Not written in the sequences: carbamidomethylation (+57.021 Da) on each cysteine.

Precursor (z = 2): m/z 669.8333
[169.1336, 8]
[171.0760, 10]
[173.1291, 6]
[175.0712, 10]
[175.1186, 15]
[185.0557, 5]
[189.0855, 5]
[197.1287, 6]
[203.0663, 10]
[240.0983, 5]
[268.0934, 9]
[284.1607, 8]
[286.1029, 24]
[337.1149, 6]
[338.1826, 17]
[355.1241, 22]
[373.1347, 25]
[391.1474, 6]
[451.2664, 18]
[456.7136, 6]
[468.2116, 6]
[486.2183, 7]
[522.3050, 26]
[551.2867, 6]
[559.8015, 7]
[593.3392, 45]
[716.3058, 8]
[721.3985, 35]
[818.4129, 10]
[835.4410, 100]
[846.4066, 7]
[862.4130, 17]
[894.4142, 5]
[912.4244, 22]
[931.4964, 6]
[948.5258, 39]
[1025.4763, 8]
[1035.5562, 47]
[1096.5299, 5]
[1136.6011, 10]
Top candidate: DSTSLNQAALYR
Confidence: 99%
PTMs: none
Chemical formula: C56H91N17O21
Precursor error: -4.1 ppm
Bonds covered: 10 of 11
Neutral mass: 1337.652 Da
Residues the ladder does not order: D1-S2
Peak labels:
  175.1186 y1+
  338.1826 y2+
  451.2664 y3+
  522.3050 y4+
  593.3392 y5+
  721.3985 y6+
  835.4410 y7+
  948.5258 y8+
  1035.5562 y9+
  1136.6011 y10+
  203.0663 b2+
  391.1474 b4+
  818.4129 y7-NH3+
  931.4964 y8-NH3+
  559.8015 y10-H2O++
  185.0557 b2-H2O+
  286.1029 b3-H2O+
  373.1347 b4-H2O+
  486.2183 b5-H2O+
  175.0712 a2+
  171.0760 internal ST-H2O
  189.0855 internal ST

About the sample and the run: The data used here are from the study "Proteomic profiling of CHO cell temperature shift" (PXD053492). Sample organism: Cricetulus griseus. The enzyme used for digestion was trypsin. The spectra come from Orbitrap Eclipse, and fragmentation was by HCD.